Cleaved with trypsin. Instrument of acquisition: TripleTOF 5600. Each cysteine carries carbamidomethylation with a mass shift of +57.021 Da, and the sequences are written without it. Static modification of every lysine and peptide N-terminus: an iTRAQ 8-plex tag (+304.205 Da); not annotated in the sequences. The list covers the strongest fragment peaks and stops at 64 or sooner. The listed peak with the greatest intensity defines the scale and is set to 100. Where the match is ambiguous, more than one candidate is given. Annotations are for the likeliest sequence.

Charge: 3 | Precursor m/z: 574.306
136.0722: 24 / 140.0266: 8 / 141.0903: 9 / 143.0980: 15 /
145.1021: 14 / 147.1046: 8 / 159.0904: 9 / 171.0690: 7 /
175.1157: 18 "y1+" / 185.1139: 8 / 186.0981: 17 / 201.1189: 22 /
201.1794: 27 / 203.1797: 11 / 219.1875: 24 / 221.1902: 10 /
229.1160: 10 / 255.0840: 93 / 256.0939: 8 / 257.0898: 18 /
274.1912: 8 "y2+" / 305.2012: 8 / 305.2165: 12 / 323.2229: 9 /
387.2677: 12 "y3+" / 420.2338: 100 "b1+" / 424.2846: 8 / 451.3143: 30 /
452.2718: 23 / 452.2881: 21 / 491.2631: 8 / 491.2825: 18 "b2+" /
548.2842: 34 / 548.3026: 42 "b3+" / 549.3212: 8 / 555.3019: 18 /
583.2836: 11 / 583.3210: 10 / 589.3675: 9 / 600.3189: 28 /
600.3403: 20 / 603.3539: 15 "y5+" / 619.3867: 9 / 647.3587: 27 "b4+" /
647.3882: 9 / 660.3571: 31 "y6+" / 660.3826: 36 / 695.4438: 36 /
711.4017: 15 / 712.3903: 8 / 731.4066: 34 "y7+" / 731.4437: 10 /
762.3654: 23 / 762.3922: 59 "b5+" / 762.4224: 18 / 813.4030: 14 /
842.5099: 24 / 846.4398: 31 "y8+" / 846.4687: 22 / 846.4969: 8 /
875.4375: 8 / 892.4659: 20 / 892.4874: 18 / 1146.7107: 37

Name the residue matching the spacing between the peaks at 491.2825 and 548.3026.
Between the peaks lies a gap of 57.0201, matching glycine (G), for which the residue mass is 57.0215.

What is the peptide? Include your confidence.
1. DAGVDIDAGSELVR, 99%

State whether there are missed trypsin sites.
No missed sites.